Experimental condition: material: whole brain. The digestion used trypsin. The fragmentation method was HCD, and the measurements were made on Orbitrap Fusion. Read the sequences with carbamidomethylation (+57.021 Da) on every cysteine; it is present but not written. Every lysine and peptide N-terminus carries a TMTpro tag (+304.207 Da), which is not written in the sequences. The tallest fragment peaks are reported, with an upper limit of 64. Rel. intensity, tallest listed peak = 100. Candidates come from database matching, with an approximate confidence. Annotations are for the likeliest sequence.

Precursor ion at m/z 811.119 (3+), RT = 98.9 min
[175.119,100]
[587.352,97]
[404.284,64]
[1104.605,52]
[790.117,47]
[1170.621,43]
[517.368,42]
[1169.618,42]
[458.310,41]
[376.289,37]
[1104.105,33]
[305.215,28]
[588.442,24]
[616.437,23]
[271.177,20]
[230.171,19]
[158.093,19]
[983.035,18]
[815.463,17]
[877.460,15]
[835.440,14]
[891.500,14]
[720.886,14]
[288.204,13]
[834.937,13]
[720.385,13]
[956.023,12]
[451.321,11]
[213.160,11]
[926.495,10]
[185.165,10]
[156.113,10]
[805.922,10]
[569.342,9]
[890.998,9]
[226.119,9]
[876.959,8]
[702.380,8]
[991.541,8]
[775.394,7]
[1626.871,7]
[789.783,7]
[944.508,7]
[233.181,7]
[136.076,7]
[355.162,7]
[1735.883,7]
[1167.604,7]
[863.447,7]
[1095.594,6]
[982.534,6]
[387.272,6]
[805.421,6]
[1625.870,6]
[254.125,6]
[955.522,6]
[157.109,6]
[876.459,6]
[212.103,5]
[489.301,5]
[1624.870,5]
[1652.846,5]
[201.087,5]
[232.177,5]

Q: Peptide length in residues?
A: 19 residues in total.

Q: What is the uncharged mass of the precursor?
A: Subtract 1.00728 from the m/z and multiply the result by 3: 2430.335 Da.

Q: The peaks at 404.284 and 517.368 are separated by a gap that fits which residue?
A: The gap is 113.084, which matches leucine or isoleucine (L/I), residue mass 113.084.

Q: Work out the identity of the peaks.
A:
  175.119 y(1)
  288.204 y(2)
  387.272 y(3)
  458.310 y(4)
  587.352 y(5)
  702.380 y(6)
  815.463 y(7)
  944.508 y(8)
  1169.618 y(10)
  720.385 y(12)++
  834.937 y(15)++
  404.284 b(1)
  517.368 b(2)
  616.437 b(3)
  157.109 y(1)-H2O
  158.093 y(1)-NH3
  271.177 y(2)-NH3
  569.342 y(5)-H2O
  926.495 y(8)-H2O
  376.289 a(1)
  588.442 a(3)
  789.783 p-CH4SO+++
  185.165 int LV-CO
  201.087 int EA
  213.160 int LV
  226.119 int PQ
  355.162 int PQE
  305.215 tag ion
  720.886 y(12)++ M+1
  835.440 y(15)++ M+1
  1170.621 y(10) M+1

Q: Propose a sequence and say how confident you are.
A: VLVM[Oxidation]GATNRPQELDEAVLR
ID confidence: 0.99

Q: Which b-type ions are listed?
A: b1, b2 and b3.

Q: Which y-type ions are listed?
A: y1, y2, y3, y4, y5, y6, y7, y8, y10, y12 and y15.